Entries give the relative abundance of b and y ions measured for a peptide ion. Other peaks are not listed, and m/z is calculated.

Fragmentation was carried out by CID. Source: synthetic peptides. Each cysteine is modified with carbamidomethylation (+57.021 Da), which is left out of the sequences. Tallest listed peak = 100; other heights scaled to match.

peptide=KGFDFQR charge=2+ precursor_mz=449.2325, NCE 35
[175.119,7] y1 / [186.124,2] b2 / [303.178,2] y2
[333.192,3] b3 / [385.185,2] y6^2 / [565.273,11] y4
[595.287,2] b5 / [712.341,18] y5 / [723.346,3] b6
[769.363,100] y6

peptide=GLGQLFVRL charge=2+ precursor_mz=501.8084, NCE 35
[171.113,7] b2 / [228.134,2] b3 / [288.203,45] y2
[356.193,12] b4 / [387.271,30] y3 / [388.245,14] y6^2
[416.756,22] y7^2 / [436.261,100] b8^2 / [469.277,34] b5
[473.298,6] y8^2 / [534.340,58] y4 / [616.345,13] b6
[647.424,43] y5 / [715.414,30] b7 / [775.482,2] y6
[832.504,23] y7 / [871.515,11] b8

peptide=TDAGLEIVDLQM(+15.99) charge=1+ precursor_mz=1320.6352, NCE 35
[522.223,5] y4 / [587.267,8] b6 / [621.291,13] y5
[700.351,12] b7 / [734.375,9] y6 / [799.420,40] b8
[863.418,7] y7 / [914.447,68] b9 / [976.502,5] y8
[1027.531,100] b10 / [1033.523,5] y9 / [1104.561,14] y10
[1155.589,84] b11

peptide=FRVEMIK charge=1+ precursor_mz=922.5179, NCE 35
[304.177,21] b2 / [391.237,2] y3 / [403.245,10] b3
[532.288,66] b4 / [619.348,29] y5 / [663.328,55] b5
[775.449,10] y6 / [776.412,100] b6

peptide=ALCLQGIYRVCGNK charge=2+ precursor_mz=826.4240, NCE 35
[318.177,9] y3 / [345.159,23] b3 / [448.724,1] y7^2
[458.243,11] b4 / [478.208,20] y4 / [538.289,3] b9^2
[577.276,18] y5 / [586.302,4] b5 / [587.824,3] b10^2
[597.806,8] y10^2 / [643.323,12] b6 / [654.348,22] y11^2
[667.839,3] b11^2 / [696.350,4] b12^2 / [733.377,28] y6
[734.363,93] y12^2 / [753.371,11] b13^2 / [756.407,8] b7
[790.905,14] y13^2 / [896.441,55] y7 / [919.471,4] b8
[1009.525,20] y8 / [1066.546,100] y9 / [1075.572,23] b9
[1174.640,43] b10 / [1194.605,36] y10 / [1307.689,20] y11
[1334.671,24] b11 / [1391.692,7] b12 / [1467.719,4] y12
[1505.735,12] b13

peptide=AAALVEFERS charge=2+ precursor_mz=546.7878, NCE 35
[214.119,7] b3 / [262.151,5] y2 / [327.203,14] b4
[391.194,6] y3 / [426.271,21] b5 / [440.232,2] y7^2
[475.751,6] y8^2 / [494.267,100] b9^2 / [511.269,2] y9^2
[538.262,13] y4 / [555.314,7] b6 / [667.305,37] y5
[702.382,5] b7 / [766.373,29] y6 / [831.425,6] b8
[879.457,6] y7 / [950.494,4] y8 / [987.526,1] b9